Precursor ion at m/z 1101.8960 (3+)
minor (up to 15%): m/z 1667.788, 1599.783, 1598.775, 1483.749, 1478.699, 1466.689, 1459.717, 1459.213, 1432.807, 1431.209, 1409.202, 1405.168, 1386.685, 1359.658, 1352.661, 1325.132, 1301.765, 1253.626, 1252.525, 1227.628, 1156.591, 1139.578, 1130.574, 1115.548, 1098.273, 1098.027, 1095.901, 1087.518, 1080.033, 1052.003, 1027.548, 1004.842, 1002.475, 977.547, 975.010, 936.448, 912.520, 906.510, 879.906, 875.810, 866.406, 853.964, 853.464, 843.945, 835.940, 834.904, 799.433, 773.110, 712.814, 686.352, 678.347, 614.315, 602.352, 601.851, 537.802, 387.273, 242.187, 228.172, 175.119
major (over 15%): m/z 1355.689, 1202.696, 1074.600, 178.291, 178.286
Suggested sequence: EAIRESLLDEAQGADC(cam)LMVKPAGAYLDIVR (confidence 98%)
Elemental formula: C142H235N39O47S2; Calculated mass: 3302.6639 Da; Mass error: +0.7 ppm; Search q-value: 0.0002; Species: Escherichia coli; Order not fixed by the main ion series: E1-S6, G13-A14, G23-D27, I28-V29
Ion assignments:
y1	175.119
internal VK	228.172
y3	387.273
y10++	537.802
y11++	601.851
y11++ isotope	602.352
b11++	614.315
b12++	678.347
b6	686.352
b7	799.433
y15++	853.464
y15++ isotope	853.964
b16++	879.906
y8	906.510
b8	912.520
b17++	936.448
y18++	975.010
y9	977.547
b9	1027.548
y10	1074.600
prec-H2O+++	1095.901
b20++	1115.548
y21-NH3++	1130.574
b10	1156.591
y11	1202.696
b11	1227.628
y12	1301.765
b12	1355.689
y26-NH3++	1409.202
y13	1432.807
b27++	1459.213
b27++ isotope	1459.717
b14	1483.749
b15	1598.775
b15 isotope	1599.783

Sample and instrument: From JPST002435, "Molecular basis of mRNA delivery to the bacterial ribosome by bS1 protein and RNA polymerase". Sample organism: Escherichia coli. The sample: fraction: peptide SEC fraction 6. Protease used: trypsin. Precursors were fragmented using HCD; instrument: Orbitrap Fusion Lumos.